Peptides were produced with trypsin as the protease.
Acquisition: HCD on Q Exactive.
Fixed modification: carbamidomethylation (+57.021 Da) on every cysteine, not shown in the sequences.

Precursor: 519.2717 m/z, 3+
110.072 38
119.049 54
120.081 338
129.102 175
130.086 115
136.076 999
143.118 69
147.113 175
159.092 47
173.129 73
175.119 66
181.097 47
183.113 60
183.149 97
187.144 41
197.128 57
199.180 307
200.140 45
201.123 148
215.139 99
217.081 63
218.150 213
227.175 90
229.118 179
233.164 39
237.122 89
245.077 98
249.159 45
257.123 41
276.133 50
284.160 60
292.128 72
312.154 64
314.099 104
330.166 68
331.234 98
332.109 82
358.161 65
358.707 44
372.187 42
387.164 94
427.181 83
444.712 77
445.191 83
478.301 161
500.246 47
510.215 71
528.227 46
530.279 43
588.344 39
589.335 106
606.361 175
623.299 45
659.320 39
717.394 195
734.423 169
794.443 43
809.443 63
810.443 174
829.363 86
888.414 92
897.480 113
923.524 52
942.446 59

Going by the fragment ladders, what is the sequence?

Precursor (3+) at m/z 519.2717: neutral mass 1554.793 Da.

y series, reading in from the C-terminus, initial value water plus a proton (19.018):
y1 147.113: +128.095 = K
y2 218.150: +71.037 = A
y3 331.234: +113.084 = L/I
y4 478.301: +147.067 = F
y5 606.361: +128.060 = Q
y6 734.423: +128.062 = Q
y7 897.480: +163.057 = Y
Between the last y ion and the whole peptide (MH+): 658.32 = an open gap

b series read N-terminus first; origin at a proton (1.007):
b2 229.118: +228.111 = a gap that may be D + L/I, or E + V, or M + P (this step gives no order)
b3 358.161: +129.043 = E
b4 445.191: +87.030 = S
b6 659.320: +214.129 = a gap that may be L/I + T (this step gives no order)

Partial sequence: <228.111>ES<214.129>YQQFLAK. Each L may be isoleucine.

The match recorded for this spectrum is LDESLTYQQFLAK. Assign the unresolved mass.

- LD: calculated 228.111, observed 228.111
- LT: calculated 214.132, observed 214.129
Calculated mass 1554.793 Da; observed 1554.793 Da.

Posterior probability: 0.99
Ions assigned:
imm(F)	120.081
y1-H2O	129.102
y1-NH3	130.086
imm(Y)	136.076
y1	147.113
LT-CO internal	187.144
LT-H2O internal	197.128
y2-H2O	200.140
a2	201.123
LT internal	215.139
ES internal	217.081
y2	218.150
b2	229.118
DE internal	245.077
QQ internal	257.123
QF internal	276.133
YQ internal	292.128
DES-H2O internal	314.099
a3	330.166
y3	331.234
DES internal	332.109
b3	358.161
b4-H2O	427.181
b4	445.191
y4	478.301
y5-NH3	589.335
y5	606.361
b6	659.320
y6-NH3	717.394
y6	734.423
y7	897.480